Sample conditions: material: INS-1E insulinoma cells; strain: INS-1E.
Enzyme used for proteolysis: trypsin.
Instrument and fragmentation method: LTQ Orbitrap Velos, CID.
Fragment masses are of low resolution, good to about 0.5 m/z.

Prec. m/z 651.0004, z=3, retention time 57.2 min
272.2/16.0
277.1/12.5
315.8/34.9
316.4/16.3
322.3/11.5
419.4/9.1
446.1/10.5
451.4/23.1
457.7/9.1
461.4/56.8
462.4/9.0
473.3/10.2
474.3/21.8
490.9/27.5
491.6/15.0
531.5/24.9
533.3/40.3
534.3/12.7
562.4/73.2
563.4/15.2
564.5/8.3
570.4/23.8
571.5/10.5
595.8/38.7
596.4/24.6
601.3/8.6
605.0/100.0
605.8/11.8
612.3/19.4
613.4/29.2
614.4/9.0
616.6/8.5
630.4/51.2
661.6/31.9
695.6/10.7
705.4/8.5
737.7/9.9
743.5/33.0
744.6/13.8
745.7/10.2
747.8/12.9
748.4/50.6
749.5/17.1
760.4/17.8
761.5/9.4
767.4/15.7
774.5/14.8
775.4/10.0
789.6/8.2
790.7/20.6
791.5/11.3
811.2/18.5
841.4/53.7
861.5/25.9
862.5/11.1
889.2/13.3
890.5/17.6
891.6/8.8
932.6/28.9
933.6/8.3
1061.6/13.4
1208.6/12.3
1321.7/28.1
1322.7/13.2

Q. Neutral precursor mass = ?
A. Taking the proton mass 1.00728 off the m/z and then multiplying by 3 gives 1949.979 Da.

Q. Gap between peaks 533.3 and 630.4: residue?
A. gap=97.1; residue=proline (P); residue mass=97.1

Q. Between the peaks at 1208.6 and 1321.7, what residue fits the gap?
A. The distance between the peaks is 113.1, which fits the residue mass of leucine or isoleucine (L/I), 113.1.

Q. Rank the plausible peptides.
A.
1. [iTRAQ8plex]-GVTPDSAEM[Oxidation]LPPNFR [99%]

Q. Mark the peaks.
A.
- 322.3: y2
- 533.3: y4
- 630.4: y5
- 315.8: y5++
- 743.5: y6
- 890.5: y7
- 446.1: y7++
- 695.6: y12++
- 461.4: b2
- 562.4: b3
- 774.5: b5
- 861.5: b6
- 932.6: b7
- 1061.6: b8
- 531.5: b8++
- 1208.6: b9
- 605.0: b9++
- 1321.7: b10
- 661.6: b10++
- 889.2: b14++
- 613.4: y5-NH3
- 595.8: b9-H2O++
- 462.4: b2 isotope
- 534.3: y4 isotope
- 563.4: b3 isotope
- 614.4: y5-NH3 isotope
- 744.6: y6 isotope
- 862.5: b6 isotope
- 891.6: y7 isotope
- 933.6: b7 isotope
- 1322.7: b10 isotope

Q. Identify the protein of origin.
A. Liprin-alpha-3 (Ppfia3, Q91Z79, Rattus norvegicus), residues 1139 to 1153; the same sequence is also encoded elsewhere (other genes: 1).

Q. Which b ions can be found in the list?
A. b2, b3, b5, b6, b7, b8, b9, b10 and b14.

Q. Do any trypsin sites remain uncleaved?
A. Count: 0.

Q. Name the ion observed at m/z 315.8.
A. The identity of the m/z 315.8 peak is y5++: the last 5 residues (PPNFR), charge 2+.